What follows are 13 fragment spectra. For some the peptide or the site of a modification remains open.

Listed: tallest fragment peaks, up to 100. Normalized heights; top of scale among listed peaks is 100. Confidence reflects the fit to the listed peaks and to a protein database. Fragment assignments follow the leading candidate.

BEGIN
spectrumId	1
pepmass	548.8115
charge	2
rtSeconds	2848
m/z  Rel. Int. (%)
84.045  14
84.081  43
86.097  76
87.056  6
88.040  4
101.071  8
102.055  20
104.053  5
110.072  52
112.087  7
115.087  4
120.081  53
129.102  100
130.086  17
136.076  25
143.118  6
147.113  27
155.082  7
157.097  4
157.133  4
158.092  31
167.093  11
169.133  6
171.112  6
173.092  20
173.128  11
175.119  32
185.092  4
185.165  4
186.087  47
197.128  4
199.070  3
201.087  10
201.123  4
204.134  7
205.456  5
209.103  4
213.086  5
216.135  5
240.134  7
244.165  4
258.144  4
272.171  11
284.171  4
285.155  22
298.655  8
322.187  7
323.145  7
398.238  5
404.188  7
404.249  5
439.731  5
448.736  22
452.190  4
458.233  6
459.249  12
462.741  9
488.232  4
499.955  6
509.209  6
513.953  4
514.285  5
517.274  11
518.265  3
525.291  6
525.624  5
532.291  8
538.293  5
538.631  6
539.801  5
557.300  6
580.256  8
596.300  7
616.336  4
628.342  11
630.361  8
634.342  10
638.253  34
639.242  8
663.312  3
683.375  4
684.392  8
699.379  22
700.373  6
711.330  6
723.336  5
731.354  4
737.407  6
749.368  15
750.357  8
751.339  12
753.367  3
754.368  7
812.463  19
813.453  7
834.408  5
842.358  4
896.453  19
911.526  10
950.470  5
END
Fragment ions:
m/z 84.08: immonium K-NH3
m/z 86.10: immonium L/I
m/z 87.06: a1
m/z 110.07: immonium H
m/z 129.10: y1-H2O
m/z 130.09: y1-NH3
m/z 147.11: y1
m/z 158.09: a2
m/z 186.09: b2
m/z 240.13: internal AVS-H2O
m/z 258.14: internal AVS
m/z 284.17: y2
m/z 285.16: b3
m/z 398.24: b4
m/z 458.23: y4
m/z 539.80: parent-H2O^2+
m/z 557.30: y5
m/z 628.34: y6
m/z 699.38: y7
m/z 812.46: y8
m/z 813.45: b9
m/z 911.53: y9
Possible identities:
1. [+57.0215]-GAVLAAVSSHK: 65%

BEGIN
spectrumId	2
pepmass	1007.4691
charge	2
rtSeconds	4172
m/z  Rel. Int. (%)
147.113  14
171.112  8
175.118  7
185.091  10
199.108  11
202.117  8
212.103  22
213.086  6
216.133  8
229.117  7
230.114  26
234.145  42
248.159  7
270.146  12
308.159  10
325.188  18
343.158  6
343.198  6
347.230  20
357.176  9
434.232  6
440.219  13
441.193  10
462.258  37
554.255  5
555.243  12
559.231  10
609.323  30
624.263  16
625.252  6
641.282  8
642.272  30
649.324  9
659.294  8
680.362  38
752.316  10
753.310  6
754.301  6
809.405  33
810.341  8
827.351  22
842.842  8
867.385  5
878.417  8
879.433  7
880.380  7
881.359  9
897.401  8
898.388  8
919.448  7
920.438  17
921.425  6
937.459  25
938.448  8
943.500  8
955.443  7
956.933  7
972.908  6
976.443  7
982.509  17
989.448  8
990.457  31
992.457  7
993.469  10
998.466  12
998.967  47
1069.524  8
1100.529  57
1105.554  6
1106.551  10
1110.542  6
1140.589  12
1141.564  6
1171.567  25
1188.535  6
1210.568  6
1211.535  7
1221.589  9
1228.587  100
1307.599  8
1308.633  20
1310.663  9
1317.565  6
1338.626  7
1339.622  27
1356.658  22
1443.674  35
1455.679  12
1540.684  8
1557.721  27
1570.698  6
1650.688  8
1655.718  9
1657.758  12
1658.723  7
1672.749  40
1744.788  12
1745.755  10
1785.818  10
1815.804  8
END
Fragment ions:
m/z 147.11: y1
m/z 171.11: a2
m/z 199.11: b2
m/z 248.16: y2
m/z 270.15: b3
m/z 357.18: b4
m/z 434.23: y3
m/z 559.23: b6
m/z 649.32: y5
m/z 879.43: y7
m/z 956.93: y17^2+
m/z 976.44: y8-NH3
m/z 993.47: y8
m/z 998.47: parent-H2O^2+
m/z 1106.55: y9
m/z 1221.59: y10
m/z 1455.68: y12
m/z 1570.70: y13
m/z 1657.76: y14
m/z 1744.79: y15
m/z 1815.80: y16
Possible identities:
1. TPASSDFSDLNTQ[+0.9840]TNWTK: 50%
2. TPASSDFSDLNTQTN[+0.9840]WTK: 30%
3. TPASSDFSDLN[+0.9840]TQTNWTK: 10%

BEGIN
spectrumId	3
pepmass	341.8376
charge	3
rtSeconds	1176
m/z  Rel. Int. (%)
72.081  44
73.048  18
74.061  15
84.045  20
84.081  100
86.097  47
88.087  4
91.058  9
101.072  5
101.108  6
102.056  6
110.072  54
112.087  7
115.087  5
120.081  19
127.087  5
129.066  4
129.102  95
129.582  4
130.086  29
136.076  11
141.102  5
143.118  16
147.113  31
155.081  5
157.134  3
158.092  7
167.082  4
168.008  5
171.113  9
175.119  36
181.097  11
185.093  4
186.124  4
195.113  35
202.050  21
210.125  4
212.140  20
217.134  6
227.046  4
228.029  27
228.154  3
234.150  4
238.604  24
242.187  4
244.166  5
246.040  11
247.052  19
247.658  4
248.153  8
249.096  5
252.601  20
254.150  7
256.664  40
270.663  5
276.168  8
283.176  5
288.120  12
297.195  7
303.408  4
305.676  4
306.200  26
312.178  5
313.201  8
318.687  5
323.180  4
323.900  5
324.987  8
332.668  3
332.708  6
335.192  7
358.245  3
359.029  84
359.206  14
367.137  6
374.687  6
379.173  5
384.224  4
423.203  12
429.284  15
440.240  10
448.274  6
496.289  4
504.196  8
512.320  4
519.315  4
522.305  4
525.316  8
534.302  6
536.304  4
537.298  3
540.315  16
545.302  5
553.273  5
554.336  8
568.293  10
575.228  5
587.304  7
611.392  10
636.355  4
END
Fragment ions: -
Possible identities: unassigned

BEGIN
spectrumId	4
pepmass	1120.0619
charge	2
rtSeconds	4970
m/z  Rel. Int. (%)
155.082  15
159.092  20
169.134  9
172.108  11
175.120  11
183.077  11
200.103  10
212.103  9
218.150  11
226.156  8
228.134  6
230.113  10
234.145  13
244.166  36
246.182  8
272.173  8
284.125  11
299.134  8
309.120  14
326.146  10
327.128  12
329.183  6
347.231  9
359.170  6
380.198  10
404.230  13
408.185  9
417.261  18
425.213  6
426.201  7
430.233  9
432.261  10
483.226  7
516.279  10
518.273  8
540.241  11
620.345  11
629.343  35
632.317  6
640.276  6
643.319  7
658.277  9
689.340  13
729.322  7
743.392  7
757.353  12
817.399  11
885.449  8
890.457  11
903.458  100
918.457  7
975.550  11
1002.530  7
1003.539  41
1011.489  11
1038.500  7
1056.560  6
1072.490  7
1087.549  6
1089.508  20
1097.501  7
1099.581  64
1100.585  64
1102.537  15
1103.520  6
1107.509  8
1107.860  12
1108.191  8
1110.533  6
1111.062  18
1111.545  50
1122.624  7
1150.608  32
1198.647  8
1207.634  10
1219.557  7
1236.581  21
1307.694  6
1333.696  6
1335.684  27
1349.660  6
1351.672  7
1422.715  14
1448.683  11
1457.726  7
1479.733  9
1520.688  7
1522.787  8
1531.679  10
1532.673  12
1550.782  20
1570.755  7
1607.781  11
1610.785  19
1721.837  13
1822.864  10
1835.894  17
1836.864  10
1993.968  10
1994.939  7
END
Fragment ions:
m/z 159.09: immonium W
m/z 218.15: y2
m/z 327.13: internal PDN
m/z 404.23: y3
m/z 417.26: b3
m/z 518.27: y4
m/z 629.34: b5
m/z 632.32: y5
m/z 689.34: y6
m/z 743.39: b6
m/z 817.40: y8
m/z 890.46: b7
m/z 918.46: b17^2+
m/z 975.55: a8
m/z 1003.54: b8
m/z 1011.49: b18^2+
m/z 1038.50: b19-NH3^2+
m/z 1072.49: y11-NH3
m/z 1089.51: y11
m/z 1111.06: parent-H2O^2+
m/z 1111.55: parent-NH3^2+
m/z 1150.61: b9
m/z 1207.63: b10
m/z 1219.56: y12-NH3
m/z 1236.58: y12
m/z 1307.69: a11
m/z 1335.68: b11
m/z 1349.66: y13
m/z 1422.72: b12
m/z 1479.73: b13
m/z 1522.79: a14
m/z 1550.78: b14
m/z 1607.78: b15
m/z 1610.79: y15
m/z 1721.84: b16
m/z 1822.86: y17
m/z 1835.89: b17
Possible identities:
1. LFRPDNFIFGQSGAGNNWAK: 99%
Elemental formula: C103H147N29O28 | Error: +5.5 ppm | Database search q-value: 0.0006 | Termini: one end was not made by the enzyme

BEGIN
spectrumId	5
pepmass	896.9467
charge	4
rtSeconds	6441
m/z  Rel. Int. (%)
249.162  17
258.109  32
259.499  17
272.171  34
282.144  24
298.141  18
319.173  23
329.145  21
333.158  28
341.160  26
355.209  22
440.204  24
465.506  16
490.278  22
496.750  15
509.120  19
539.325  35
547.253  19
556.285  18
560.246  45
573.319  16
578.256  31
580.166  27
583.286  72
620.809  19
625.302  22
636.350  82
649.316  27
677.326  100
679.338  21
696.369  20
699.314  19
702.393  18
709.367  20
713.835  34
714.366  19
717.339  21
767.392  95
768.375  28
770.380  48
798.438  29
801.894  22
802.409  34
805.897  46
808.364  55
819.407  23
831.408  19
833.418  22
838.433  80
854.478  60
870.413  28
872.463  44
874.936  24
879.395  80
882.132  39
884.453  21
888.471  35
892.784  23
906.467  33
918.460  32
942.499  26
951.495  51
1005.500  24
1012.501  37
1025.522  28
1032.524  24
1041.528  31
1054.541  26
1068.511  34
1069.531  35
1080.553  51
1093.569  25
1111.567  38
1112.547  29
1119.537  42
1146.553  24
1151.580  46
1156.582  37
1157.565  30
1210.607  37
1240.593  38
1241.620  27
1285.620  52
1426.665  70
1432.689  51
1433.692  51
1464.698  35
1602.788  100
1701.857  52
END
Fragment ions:
m/z 329.15: internal QEA
m/z 333.16: b2
m/z 355.21: y3
m/z 539.33: y5
m/z 560.25: b5-H2O
m/z 578.26: b5
m/z 677.33: b6
m/z 801.89: y14^2+
m/z 808.36: b7
m/z 879.40: b8
m/z 1080.55: y19-H2O^2+
m/z 1156.58: y10
m/z 1285.62: y11
m/z 1432.69: y12
m/z 1433.69: y12 isotope
m/z 1602.79: y14
m/z 1701.86: y15
Possible identities:
1. [+57.0215]-FQSSAVMALQEASEAYLVGLFEDTNLC[+71.0371]AIHAK: 35%

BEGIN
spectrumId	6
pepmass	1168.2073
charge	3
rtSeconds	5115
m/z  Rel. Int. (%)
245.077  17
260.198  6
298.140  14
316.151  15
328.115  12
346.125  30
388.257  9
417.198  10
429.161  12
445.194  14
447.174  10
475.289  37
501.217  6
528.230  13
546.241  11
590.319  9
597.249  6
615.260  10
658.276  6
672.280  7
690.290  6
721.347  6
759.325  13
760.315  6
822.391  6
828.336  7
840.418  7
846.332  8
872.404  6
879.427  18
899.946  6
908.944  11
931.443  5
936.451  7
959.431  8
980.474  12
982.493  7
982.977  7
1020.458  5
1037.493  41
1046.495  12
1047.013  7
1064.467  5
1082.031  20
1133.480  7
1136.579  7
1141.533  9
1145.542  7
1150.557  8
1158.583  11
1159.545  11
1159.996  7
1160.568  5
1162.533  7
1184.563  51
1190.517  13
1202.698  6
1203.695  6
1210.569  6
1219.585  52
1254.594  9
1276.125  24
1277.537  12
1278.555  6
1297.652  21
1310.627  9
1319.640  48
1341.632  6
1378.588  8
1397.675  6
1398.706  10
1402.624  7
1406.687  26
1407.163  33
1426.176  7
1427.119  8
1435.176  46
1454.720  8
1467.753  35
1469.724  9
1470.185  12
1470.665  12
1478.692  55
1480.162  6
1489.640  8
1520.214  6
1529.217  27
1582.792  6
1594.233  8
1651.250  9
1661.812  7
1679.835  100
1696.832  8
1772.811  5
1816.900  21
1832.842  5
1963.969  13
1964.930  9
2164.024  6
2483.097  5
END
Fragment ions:
m/z 245.08: internal DE
m/z 260.20: y2
m/z 298.14: b3-H2O
m/z 316.15: b3
m/z 328.12: internal TDE-H2O
m/z 346.13: internal TDE
m/z 388.26: y3
m/z 417.20: a4
m/z 445.19: b4
m/z 447.17: internal TDET
m/z 475.29: y4
m/z 528.23: b5-H2O
m/z 546.24: b5
m/z 590.32: y5
m/z 615.26: b6-H2O
m/z 672.28: b7-H2O
m/z 690.29: b7
m/z 721.35: y6
m/z 840.42: y16^2+
m/z 846.33: b8-H2O
m/z 879.43: y8
m/z 899.95: y17-H2O^2+
m/z 908.94: y17^2+
m/z 980.47: y9
m/z 982.49: y18^2+
m/z 1020.46: y10-NH3
m/z 1037.49: y10
m/z 1064.47: b10
m/z 1082.03: y20^2+
m/z 1159.55: b21^2+
m/z 1184.56: y11
m/z 1210.57: y22-H2O^2+
m/z 1219.59: y22^2+
m/z 1276.13: y23^2+
m/z 1297.65: y12
m/z 1310.63: y24-H2O^2+
m/z 1319.64: y24^2+
m/z 1397.68: y25-H2O^2+
m/z 1426.18: y26-H2O^2+
m/z 1435.18: y26^2+
m/z 1467.75: y14
m/z 1470.19: y27-NH3^2+
m/z 1478.69: y27^2+
m/z 1520.21: y28-H2O^2+
m/z 1529.22: y28^2+
m/z 1582.79: y15
m/z 1651.25: y30^2+
m/z 1661.81: y16-H2O
m/z 1679.84: y16
m/z 1816.90: y17
m/z 1963.97: y18
Possible identities:
1. VTDETSGC[+71.0371]SLTC[+71.0371]AQFHPDGLIFGTGTMDSQIK via the M+1 peak: 99%
Elemental formula: C148H233N39O53S3 | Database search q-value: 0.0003

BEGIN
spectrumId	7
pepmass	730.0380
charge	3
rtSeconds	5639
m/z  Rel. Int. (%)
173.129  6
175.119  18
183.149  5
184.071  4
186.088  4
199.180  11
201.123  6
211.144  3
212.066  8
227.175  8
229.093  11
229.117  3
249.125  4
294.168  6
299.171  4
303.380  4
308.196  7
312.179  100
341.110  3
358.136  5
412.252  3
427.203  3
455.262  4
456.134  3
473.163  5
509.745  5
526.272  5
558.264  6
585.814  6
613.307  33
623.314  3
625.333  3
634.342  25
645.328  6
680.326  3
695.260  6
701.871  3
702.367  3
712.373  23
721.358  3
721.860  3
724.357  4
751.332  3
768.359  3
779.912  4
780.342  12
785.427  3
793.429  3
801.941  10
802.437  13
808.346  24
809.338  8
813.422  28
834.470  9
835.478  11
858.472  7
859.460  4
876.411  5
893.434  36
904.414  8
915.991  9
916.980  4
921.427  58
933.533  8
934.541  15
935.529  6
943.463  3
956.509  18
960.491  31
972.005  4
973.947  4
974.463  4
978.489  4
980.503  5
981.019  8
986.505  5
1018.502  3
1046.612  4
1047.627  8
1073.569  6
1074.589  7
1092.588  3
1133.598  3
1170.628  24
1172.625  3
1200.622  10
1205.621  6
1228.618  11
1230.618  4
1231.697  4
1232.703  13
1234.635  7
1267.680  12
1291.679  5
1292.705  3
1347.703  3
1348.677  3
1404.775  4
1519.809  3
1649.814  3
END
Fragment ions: -
Possible identities: unidentified

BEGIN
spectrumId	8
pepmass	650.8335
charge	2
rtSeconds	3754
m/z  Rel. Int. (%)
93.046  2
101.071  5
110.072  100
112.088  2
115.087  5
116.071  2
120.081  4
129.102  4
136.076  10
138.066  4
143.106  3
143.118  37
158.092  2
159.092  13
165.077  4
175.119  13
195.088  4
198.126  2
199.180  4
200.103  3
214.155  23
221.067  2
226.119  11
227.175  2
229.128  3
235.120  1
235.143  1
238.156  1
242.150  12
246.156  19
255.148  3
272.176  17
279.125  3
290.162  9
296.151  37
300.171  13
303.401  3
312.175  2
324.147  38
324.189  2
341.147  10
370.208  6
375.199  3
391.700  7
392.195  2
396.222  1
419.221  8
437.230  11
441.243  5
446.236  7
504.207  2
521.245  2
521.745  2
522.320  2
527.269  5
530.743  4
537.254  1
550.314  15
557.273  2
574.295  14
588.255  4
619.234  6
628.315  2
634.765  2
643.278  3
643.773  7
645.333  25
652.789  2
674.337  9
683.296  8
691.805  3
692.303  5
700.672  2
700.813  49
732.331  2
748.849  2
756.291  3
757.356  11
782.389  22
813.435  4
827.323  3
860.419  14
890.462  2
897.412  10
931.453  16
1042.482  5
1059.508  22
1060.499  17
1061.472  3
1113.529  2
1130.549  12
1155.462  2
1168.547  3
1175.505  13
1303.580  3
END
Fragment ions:
m/z 101.07: immonium Q
m/z 110.07: immonium H
m/z 112.09: immonium R-NH3
m/z 120.08: immonium F
m/z 143.12: a1
m/z 158.09: y1-NH3
m/z 159.09: immonium W
m/z 175.12: y1
m/z 214.16: a2
m/z 242.15: b2
m/z 312.18: y2
m/z 370.21: b3
m/z 441.24: b4
m/z 521.75: y8-NH3^2+
m/z 527.27: y4
m/z 674.34: y5
m/z 860.42: y6
m/z 931.45: y7
m/z 1042.48: y8-NH3
m/z 1059.51: y8
m/z 1113.53: y9-NH3
m/z 1130.55: y9
Possible identities:
1. [+57.0215]-LAQAWFNTHR: 85%
Elemental formula: C59H85N19O15 | Error: +4.0 ppm | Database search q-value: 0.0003

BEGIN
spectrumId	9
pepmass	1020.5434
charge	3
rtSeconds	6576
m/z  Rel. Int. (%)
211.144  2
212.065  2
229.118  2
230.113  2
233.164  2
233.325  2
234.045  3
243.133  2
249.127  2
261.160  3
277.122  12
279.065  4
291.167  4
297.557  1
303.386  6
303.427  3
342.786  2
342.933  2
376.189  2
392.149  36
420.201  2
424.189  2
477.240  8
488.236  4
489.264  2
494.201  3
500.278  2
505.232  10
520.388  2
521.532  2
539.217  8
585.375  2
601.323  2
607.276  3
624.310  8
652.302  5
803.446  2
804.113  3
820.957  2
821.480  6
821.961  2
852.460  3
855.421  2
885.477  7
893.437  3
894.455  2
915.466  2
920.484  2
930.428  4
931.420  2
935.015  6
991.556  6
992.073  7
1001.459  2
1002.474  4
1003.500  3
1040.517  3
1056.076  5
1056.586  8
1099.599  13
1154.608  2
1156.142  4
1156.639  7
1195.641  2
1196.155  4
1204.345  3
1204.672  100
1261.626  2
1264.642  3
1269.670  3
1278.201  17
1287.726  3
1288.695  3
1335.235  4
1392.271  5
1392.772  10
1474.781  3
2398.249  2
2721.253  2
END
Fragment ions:
m/z 211.14: internal PL
m/z 229.12: internal DL
m/z 233.16: internal LF-CO
m/z 243.13: internal EL
m/z 249.13: a2
m/z 261.16: internal LF
m/z 277.12: b2
m/z 279.07: internal M[+31.9898]D
m/z 376.19: internal DLF
m/z 392.15: b3
m/z 477.24: a4
m/z 505.23: b4
m/z 539.22: internal M[+31.9898]DLF
m/z 585.38: y5
m/z 624.31: a5
m/z 652.30: b5
m/z 820.96: y14^2+
m/z 885.48: y15^2+
m/z 935.02: y16^2+
m/z 991.56: y17^2+
m/z 1056.08: y18^2+
m/z 1056.59: y18^2+ isotope
m/z 1099.60: y19^2+
m/z 1156.14: y20^2+
m/z 1156.64: y20^2+ isotope
m/z 1195.64: y21-H2O^2+
m/z 1196.16: y21-NH3^2+
m/z 1204.67: y21^2+
m/z 1269.67: y22-NH3^2+
m/z 1278.20: y22^2+
m/z 1392.27: y24^2+
m/z 1392.77: y24^2+ isotope
Possible identities:
1. LM[+31.9898]DLFPLSELVEFLEANEVPRPVTLR: 40%

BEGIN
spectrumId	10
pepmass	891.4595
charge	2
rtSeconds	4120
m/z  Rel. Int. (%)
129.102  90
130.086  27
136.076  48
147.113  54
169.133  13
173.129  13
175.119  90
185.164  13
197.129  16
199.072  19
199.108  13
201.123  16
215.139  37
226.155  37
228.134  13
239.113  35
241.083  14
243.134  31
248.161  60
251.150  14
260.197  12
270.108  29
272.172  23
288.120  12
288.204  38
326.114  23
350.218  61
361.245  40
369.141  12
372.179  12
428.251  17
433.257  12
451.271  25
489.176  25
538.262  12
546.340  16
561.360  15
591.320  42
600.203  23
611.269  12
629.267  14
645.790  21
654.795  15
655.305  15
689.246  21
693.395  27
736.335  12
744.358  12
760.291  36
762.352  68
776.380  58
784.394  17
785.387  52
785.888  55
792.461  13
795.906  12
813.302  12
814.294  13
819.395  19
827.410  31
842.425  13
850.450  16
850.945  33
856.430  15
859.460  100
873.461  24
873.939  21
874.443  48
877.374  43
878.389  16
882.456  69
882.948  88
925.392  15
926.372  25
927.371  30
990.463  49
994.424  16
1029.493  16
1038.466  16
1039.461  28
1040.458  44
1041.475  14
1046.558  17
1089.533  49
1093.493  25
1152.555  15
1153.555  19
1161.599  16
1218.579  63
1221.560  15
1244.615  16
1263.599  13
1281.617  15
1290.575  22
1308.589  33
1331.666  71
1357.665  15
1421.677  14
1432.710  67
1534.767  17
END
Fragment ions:
m/z 175.12: y1
m/z 185.16: a2
m/z 350.22: b3
m/z 433.26: b4-H2O
m/z 451.27: b4
m/z 538.26: y4
m/z 546.34: b5-H2O
m/z 693.40: b6
m/z 762.35: y6
m/z 776.38: y13-H2O^2+
m/z 785.39: y13^2+
m/z 785.89: y13^2+ isotope
m/z 792.46: b7
m/z 877.37: y7
m/z 882.46: parent-H2O^2+
m/z 882.95: parent-NH3^2+
m/z 990.46: y8
m/z 1089.53: y9
m/z 1218.58: y10
m/z 1331.67: y11
m/z 1432.71: y12
Possible identities:
1. VLHTLEVLDSHSFER: 90%
Elemental formula: C79H124N22O25 | Error: -3.6 ppm

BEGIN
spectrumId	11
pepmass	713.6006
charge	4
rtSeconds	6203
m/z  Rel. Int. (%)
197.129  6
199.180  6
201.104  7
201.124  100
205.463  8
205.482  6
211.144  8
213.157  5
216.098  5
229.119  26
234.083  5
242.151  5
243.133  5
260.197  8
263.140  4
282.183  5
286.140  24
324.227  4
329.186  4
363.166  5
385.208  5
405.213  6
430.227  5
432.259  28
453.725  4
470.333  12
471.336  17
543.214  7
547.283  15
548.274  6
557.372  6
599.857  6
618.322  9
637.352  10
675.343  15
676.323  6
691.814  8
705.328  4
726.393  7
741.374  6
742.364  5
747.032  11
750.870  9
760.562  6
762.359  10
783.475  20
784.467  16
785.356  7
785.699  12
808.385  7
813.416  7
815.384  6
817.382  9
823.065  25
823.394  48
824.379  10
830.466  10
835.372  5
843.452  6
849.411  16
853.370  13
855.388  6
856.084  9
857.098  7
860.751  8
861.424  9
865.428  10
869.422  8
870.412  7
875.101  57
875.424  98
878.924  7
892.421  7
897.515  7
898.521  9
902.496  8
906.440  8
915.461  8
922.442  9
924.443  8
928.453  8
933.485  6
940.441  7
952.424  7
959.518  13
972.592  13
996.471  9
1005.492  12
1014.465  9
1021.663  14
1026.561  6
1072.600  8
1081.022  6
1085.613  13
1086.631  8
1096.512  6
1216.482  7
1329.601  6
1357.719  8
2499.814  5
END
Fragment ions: -
Possible identities: unidentified

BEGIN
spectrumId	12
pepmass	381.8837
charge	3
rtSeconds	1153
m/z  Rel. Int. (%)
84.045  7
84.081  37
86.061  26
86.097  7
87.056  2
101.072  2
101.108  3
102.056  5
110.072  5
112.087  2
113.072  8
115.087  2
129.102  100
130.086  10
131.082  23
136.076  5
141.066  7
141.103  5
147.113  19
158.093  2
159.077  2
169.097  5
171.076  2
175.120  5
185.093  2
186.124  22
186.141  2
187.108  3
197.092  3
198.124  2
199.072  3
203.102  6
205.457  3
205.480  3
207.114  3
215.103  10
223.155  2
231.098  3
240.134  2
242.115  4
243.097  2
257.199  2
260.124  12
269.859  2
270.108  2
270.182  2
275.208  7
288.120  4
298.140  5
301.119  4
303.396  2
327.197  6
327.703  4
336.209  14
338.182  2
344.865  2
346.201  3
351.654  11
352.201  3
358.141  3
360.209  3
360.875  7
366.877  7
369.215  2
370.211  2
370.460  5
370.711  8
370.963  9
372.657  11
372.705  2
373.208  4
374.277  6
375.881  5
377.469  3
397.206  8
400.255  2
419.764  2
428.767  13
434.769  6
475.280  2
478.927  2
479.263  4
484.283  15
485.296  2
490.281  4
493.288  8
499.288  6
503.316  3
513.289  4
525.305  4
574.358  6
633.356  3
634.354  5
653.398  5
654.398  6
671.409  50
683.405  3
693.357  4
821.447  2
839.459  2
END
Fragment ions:
m/z 84.05: immonium E-H2O
m/z 84.08: immonium K-NH3
m/z 101.11: immonium K
m/z 102.06: immonium E
m/z 129.10: y1-H2O
m/z 130.09: y1-NH3
m/z 131.08: a1
m/z 147.11: y1
m/z 159.08: b1
m/z 257.20: y2-H2O
m/z 260.12: a2
m/z 270.11: b2-H2O
m/z 275.21: y2
m/z 288.12: b2
m/z 298.14: internal PAE
m/z 336.21: y6^2+
m/z 374.28: y3
m/z 375.88: parent-H2O^3+
m/z 397.21: internal PAEV
m/z 400.26: y7^2+
m/z 419.76: y8-H2O^2+
m/z 428.77: y8^2+
m/z 484.28: y9-H2O^2+
m/z 493.29: y9^2+
m/z 503.32: y4
m/z 525.31: internal PAEVK
m/z 574.36: y5
m/z 653.40: y6-H2O
m/z 671.41: y6
Possible identities:
1. [+57.0215]-TEGKPAEVKK: 90%
Elemental formula: C49H86N14O17 | Error: -0.2 ppm | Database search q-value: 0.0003

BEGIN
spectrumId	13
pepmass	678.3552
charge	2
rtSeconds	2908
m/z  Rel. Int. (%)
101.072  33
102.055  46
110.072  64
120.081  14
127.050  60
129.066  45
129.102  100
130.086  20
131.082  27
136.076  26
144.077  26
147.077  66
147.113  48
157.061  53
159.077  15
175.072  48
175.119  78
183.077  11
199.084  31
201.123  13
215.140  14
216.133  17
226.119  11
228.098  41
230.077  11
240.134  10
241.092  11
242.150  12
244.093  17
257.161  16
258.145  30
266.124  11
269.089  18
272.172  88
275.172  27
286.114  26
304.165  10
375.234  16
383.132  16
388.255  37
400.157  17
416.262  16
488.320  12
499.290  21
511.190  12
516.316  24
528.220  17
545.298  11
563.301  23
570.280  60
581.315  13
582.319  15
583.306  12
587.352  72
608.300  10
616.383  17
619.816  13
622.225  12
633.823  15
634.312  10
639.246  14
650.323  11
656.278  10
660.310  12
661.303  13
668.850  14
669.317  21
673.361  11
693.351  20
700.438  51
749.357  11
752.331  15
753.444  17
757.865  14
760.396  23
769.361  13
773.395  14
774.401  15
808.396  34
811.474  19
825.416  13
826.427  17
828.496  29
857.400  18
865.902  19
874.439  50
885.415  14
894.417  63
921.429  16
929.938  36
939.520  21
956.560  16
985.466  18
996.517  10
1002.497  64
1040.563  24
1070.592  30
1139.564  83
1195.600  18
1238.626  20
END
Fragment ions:
m/z 101.07: immonium Q
m/z 129.10: y1-H2O
m/z 130.09: y1-NH3
m/z 144.08: a1
m/z 147.11: y1
m/z 257.16: y2-H2O
m/z 258.15: y2-NH3
m/z 269.09: b2-NH3
m/z 275.17: y2
m/z 286.11: b2
m/z 383.13: b3-NH3
m/z 388.26: y3
m/z 400.16: b3
m/z 499.29: y4-NH3
m/z 511.19: b4-NH3
m/z 516.32: y4
m/z 528.22: b4
m/z 587.35: y5
m/z 639.25: b5-NH3
m/z 656.28: b5
m/z 700.44: y6
m/z 752.33: b6-NH3
m/z 769.36: b6
m/z 811.47: y7-NH3
m/z 828.50: y7
m/z 939.52: y8-NH3
m/z 956.56: y8
m/z 1070.59: y9
Possible identities:
1. [+57.0215]-NNNQQLAQLQK: 50%

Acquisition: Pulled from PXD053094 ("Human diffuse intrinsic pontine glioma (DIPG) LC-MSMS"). The sample under study is from Homo sapiens. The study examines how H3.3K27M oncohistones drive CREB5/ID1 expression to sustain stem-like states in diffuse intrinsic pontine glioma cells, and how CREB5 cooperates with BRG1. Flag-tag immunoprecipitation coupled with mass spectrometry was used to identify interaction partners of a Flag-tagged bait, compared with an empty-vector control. Peptides were generated by digestion with trypsin. Fragmentation by HCD; spectra measured on Q Exactive HF.